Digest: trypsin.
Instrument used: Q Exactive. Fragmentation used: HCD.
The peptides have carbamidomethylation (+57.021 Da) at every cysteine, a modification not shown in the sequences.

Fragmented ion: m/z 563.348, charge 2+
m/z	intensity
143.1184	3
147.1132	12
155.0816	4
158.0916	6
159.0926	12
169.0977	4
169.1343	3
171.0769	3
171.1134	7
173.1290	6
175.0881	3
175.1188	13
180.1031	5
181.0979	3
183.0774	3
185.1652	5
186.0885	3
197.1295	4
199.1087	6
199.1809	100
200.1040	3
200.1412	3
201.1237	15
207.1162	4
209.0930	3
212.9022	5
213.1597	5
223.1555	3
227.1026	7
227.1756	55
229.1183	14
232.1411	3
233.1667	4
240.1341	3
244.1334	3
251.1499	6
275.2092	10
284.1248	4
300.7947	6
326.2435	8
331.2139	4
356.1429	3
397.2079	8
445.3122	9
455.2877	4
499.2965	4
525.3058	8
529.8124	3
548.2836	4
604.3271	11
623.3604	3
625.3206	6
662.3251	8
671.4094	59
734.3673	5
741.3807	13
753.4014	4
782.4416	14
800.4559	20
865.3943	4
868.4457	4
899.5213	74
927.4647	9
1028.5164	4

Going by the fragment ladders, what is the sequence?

Precursor (2+) at m/z 563.348: neutral mass 1124.681 Da.

The y ladder begins at 19.018 (water plus a proton) and is read from the C-terminus:
y1 147.1132: +128.0954 = K
y2 275.2092: +128.0960 = K
y4 445.3122: +170.1030 = possibly A + V, or G + L/I (order not shown)
y6 671.4094: +226.0972 = possibly E + P (order not shown)
y7 800.4559: +129.0465 = E
y8 899.5213: +99.0654 = V
Last y ion to whole peptide (MH+): 226.17 = tentatively L/I + L/I

b series read N-terminus first; origin at a proton (1.007):
b2 227.1756: +226.1683 = tentatively L/I + L/I
b3 326.2435: +99.0679 = V
b4 455.2877: +129.0442 = E

Reading, N- to C-terminus: <gap 226.1683>VE<gap 226.0972><gap 170.1030>KK (unresolved stretches are given as masses).

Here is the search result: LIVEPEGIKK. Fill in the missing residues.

LI weighs 226.168, for the gap of 226.1683.
PE weighs 226.095, for the gap of 226.0972.
GI weighs 170.106, for the gap of 170.1030.
Its calculated mass is 1124.681 Da, and the precursor gives 1124.681.

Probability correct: 99%
Assignments:
147.1132  y1
275.2092  y2
445.3122  y4
671.4094  y6
800.4559  y7
899.5213  y8
227.1756  b2
326.2435  b3
455.2877  b4
782.4416  y7-H2O
199.1809  a2
143.1184  internal GI-CO
171.1134  internal GI
185.1652  internal IV-CO
199.1087  internal EP-CO
201.1237  internal VE-CO
209.0930  internal EP-H2O
213.1597  internal IV
227.1026  internal EP
229.1183  internal VE
284.1248  internal PEG
356.1429  internal EPE
397.2079  internal PEGI
525.3058  internal PEGIK